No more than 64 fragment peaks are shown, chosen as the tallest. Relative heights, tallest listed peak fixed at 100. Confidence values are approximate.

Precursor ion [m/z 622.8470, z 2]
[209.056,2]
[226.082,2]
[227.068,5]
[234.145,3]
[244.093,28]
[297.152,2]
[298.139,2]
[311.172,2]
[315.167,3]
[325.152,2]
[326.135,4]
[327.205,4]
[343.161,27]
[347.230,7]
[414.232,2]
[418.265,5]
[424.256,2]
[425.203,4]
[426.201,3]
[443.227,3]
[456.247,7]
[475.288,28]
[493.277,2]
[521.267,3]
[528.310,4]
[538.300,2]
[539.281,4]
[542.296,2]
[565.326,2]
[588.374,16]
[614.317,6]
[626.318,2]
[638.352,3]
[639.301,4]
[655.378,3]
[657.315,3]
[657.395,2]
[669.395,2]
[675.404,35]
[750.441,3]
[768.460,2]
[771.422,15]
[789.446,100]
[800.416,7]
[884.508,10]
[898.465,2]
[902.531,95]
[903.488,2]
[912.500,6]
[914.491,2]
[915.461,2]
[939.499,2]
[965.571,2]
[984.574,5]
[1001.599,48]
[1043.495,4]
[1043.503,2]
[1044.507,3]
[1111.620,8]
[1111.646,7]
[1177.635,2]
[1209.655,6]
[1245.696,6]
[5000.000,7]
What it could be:
* DQVINSIGALSK: 50%
* DQVLNSIGALSK: 50%
I/L variants: identical fragment masses.
Measured neutral mass: 1243.679 Da
Marked peaks, taking the likeliest candidate: 789.45 y8 | 902.53 y9 | 1001.60 y10 | 675.40 y7 | 244.09 b2 | 475.29 y5 | 343.16 b3 | 588.37 y6 | 1111.65 y11-H2O | 347.23 y3 | 456.25 b4 | 984.57 y10-NH3 | 227.07 b2-NH3 | 418.27 y4 | 327.21 VIN internal | 326.14 b3-NH3 | 657.32 b6 | 234.15 y2 | 315.17 a3 | 657.40 y7-H2O | 414.23 VINS internal | 226.08 b2-H2O | 325.15 b3-H2O | 898.47 b9 | 565.33 y11++

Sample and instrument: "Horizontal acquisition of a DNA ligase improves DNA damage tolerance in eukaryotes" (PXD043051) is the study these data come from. The biological material was derived from Adineta vaga. Sample details: material: whole animal soluble protein extract. Protein cleavage by trypsin. Mass spectrometer used: timsTOF Pro.